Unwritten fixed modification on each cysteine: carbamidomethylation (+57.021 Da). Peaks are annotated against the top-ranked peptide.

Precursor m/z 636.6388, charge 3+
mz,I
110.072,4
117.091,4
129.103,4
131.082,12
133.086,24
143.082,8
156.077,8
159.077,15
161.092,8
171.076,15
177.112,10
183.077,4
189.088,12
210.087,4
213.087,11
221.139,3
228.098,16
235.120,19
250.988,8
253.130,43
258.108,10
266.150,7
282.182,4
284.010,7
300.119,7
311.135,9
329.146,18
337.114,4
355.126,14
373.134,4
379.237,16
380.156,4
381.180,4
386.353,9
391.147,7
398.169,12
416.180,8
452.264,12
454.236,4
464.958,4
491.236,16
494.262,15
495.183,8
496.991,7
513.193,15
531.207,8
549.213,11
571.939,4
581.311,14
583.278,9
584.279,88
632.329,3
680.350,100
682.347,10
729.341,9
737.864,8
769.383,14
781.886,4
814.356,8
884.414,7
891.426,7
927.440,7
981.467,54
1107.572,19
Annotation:
156.077: y1 +H
253.130: y2 +P
452.264: y4 +AK
581.311: y5 +E
682.347: y6 +T
769.383: y7 +S
884.414: y8 +D
981.467: y9 +P
491.236: y9++
680.350: y13++
737.864: y14++ +D
159.077: b2 +AS
549.213: b6
814.356: b9 +PPA
927.440: b10 +L
235.120: y2-H2O
729.341: y14-NH3++
228.098: b3-H2O
329.146: b4-H2O
416.180: b5-H2O
531.207: b6-H2O
131.082: a2
161.092: internal-ST-CO
171.076: internal-ST-H2O
189.088: internal-ST
213.087: internal-DP
266.150: internal-PPA
282.182: internal-PAL
300.119: internal-SDP
379.237: internal-PPAL
381.180: internal-DPPA
391.147: internal-STSD
494.262: internal-PALPD
110.072: H immonium
Candidate peptides:
#1 ASSTSDPPALPDSTEAKPH, 0.99
Precursor error: +1.9 ppm
Share of listed intensity explained: 63%

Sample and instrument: Species sampled: Homo sapiens. MS2 fragmentation method: HCD.